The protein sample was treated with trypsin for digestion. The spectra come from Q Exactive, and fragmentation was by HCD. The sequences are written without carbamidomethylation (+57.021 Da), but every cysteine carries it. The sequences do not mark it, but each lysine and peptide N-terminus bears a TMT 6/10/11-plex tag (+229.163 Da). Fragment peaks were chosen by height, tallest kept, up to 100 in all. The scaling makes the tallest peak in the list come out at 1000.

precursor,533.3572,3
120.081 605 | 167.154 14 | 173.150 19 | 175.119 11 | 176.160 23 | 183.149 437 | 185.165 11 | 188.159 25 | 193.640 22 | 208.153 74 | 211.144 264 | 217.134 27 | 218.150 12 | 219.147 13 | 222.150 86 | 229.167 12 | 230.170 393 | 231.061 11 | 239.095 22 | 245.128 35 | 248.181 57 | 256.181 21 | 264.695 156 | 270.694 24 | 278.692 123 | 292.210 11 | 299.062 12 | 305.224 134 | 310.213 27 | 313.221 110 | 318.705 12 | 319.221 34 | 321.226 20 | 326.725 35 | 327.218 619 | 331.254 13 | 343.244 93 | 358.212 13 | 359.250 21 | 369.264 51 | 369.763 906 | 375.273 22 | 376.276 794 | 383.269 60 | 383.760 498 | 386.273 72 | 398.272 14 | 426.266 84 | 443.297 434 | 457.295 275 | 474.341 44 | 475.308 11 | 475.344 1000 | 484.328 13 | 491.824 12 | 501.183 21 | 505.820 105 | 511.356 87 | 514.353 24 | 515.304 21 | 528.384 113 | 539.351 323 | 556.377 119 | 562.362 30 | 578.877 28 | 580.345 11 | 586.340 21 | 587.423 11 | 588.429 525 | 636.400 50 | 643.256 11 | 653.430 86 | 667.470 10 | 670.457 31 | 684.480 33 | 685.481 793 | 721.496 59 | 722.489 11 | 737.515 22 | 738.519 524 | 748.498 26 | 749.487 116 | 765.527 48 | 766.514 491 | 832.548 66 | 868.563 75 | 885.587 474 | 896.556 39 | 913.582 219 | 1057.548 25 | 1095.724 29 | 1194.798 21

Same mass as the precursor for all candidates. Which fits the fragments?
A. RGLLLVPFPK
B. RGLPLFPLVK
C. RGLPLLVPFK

B, namely RGLPLFPLVK.

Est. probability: 99%
Peak labels: imm. F at 120.08 | int LP-CO at 183.15 | b1 2+ at 193.64 | int LP at 211.14 | int FP-CO at 217.13 | b2 2+ at 222.15 | intact tag at 230.17 | int FP at 245.13 | b3 2+ at 278.69 | int PLV at 310.21 | b4-NH3 2+ at 318.71 | b4 2+ at 327.22 | y4 2+ at 343.24 | int PLF at 358.21 | y1-NH3 at 359.25 | y1 at 376.28 | b5 2+ at 383.76 | b1 at 386.27 | b2-NH3 at 426.27 | b2 at 443.30 | b6 2+ at 457.30 | y2 at 475.34 | b7 2+ at 505.82 | a3 at 528.38 | b3-NH3 at 539.35 | b3 at 556.38 | b8 2+ at 562.36 | y3 at 588.43 | b4-NH3 at 636.40 | b4 at 653.43 | y4-H2O at 667.47 | y4 at 685.48 | a5 at 738.52 | b5-H2O at 748.50 | b5-NH3 at 749.49 | b5 at 766.51 | y5 at 832.55 | a6 at 885.59 | b6-NH3 at 896.56 | b6 at 913.58